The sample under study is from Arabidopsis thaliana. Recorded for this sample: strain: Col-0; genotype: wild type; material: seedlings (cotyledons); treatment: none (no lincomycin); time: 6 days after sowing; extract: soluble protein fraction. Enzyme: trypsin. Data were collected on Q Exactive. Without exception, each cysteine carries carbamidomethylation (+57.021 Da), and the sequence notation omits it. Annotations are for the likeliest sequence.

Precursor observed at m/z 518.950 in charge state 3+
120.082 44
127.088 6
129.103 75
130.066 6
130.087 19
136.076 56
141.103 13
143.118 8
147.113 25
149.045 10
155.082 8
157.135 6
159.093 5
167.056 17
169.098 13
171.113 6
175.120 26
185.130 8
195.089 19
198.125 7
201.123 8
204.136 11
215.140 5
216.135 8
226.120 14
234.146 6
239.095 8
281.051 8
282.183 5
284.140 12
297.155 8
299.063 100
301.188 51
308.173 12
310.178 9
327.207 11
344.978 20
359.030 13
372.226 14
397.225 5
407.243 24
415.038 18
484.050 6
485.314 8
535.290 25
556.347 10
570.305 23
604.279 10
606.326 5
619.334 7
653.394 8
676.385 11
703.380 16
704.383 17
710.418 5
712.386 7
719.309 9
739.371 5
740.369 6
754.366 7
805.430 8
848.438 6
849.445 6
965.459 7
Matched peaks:
147.113: y1 +K
204.136: y2 +G
301.188: y3 +P
372.226: y4 +A
485.314: y5 +L
556.347: y6 +A
653.394: y7 +P
327.207: y7^2
710.418: y8 +G
195.089: b2 +HG
308.173: b3 +I
407.243: b4 +V
570.305: b5 +Y
129.103: y1-H2O
130.087: y1-NH3
740.369: b7-H2O
226.120: internal GPA
282.183: internal PAL
136.076: Imm-Y
Rank 1: HGIVYTSSGPALAPGK (very high)
Modifications: none
Calculated mass: 1553.8202 Da
Bond coverage: 12 of 15
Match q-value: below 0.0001
Source protein: (thale cress) hypothetical protein (At1g21670, A0A178WNC1)
Location: 448-463
Precursor neutral mass: 1553.828 Da
Residues the ladder does not order: H1-G2, T6-S8